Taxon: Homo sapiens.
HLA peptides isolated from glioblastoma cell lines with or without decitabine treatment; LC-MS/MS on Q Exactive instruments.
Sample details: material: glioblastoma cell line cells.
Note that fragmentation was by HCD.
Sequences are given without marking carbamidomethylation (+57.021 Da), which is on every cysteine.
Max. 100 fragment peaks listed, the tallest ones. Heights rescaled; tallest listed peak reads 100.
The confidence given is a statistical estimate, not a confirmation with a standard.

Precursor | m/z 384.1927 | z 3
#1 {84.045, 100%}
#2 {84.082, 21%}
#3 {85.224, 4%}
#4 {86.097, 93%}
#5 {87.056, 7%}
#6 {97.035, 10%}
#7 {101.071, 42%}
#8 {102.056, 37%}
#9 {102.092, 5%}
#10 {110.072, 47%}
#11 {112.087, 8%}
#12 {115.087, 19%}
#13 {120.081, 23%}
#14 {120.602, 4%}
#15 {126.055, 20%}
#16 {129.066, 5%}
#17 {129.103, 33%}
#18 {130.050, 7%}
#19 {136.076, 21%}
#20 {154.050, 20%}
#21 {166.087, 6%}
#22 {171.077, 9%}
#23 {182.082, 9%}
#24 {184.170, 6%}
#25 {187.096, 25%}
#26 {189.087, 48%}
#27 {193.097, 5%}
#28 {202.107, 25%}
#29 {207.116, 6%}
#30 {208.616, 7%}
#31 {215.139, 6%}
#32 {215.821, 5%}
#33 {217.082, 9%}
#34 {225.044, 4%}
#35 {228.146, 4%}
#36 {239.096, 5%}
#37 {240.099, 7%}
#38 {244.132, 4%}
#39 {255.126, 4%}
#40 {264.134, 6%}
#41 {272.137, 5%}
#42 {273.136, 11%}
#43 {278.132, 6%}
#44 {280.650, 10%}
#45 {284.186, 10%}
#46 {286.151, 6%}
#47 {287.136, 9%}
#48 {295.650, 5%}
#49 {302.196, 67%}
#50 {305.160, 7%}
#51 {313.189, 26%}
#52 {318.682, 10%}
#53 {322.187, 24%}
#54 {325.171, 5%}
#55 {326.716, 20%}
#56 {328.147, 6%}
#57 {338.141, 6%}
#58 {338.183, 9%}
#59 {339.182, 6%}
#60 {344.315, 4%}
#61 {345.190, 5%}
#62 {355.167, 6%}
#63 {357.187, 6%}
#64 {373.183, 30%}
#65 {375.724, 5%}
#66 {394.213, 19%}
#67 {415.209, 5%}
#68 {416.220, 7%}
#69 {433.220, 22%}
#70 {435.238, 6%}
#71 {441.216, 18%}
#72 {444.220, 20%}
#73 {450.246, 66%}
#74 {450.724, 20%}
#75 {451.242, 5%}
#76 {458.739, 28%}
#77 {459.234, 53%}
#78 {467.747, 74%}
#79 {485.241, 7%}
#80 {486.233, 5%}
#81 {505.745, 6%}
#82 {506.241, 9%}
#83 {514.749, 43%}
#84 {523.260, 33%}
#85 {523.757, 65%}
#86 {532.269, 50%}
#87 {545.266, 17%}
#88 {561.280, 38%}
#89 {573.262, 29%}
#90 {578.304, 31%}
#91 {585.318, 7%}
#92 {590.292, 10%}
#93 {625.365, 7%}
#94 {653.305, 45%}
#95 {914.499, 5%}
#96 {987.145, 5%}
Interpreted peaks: imm(E-H2O) = 84.045; imm(Q) = 101.071; imm(E) = 102.056; imm(R-NH3) = 112.087; imm(F) = 120.081; y(1) = 166.087; b(3)++ = 187.096; a(2) = 189.087; b(2) = 217.082; b(5)-H2O++ = 278.132; b(5)++ = 287.136; y(2)-NH3 = 305.160; y(2) = 322.187; a(3) = 345.190; ERA internal = 357.187; b(3) = 373.183; y(3)-NH3 = 433.220; b(4) = 444.220; y(3) = 450.246; y(7)-H2O++ = 458.739; y(7)-NH3++ = 459.234; y(7)++ = 467.747; ERAE internal = 486.233; y(8)-H2O++ = 523.260; y(8)-NH3++ = 523.757; y(8)++ = 532.269; a(5) = 545.266; y(4)-NH3 = 561.280; b(5) = 573.262; y(4) = 578.304
Candidates, best first:
1) SERAEQQRF | 0.99
Modifications: none
Formula: C47H75N17O17
Cleavages seen: 8 of 8